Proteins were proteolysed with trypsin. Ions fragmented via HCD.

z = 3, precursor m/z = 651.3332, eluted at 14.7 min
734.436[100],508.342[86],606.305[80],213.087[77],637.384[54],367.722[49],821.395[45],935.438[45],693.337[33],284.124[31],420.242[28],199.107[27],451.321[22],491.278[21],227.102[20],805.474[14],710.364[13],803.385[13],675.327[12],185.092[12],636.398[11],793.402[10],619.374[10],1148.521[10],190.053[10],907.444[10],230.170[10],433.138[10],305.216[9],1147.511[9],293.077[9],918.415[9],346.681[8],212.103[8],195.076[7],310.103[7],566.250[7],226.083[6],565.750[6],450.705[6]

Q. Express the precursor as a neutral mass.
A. Result 1950.978 Da; calc: (m/z − 1.00728) × 3.

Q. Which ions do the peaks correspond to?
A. {"451.321": "y1 +K(tmtpro)", "508.342": "y2 +G", "637.384": "y3 +E", "734.436": "y4 +P", "367.722": "y4^2", "805.474": "y5 +A", "420.242": "b1 +(tmtpro)-D", "491.278": "b2 +A", "606.305": "b3 +D", "693.337": "b4 +S", "821.395": "b5 +Q", "935.438": "b6 +N", "1147.511": "b8 +PD", "619.374": "y3-H2O", "675.327": "b4-H2O", "803.385": "b5-H2O", "918.415": "b6-NH3", "793.402": "a5", "907.444": "a6", "185.092": "int. PD-CO", "199.107": "int. PE-CO", "212.103": "int. NP", "213.087": "int. PD", "227.102": "int. PE", "284.124": "int. PDA", "305.216": "cleaved tag", "1148.521": "b8 iso1"}

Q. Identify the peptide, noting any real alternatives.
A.
#1 (tmtpro)-DADSQNPDAPEGK(tmtpro) - 0.99

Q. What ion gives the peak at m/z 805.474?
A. The peak at m/z 805.474 is y5: the last 5 residues (APEGK), charge 1+.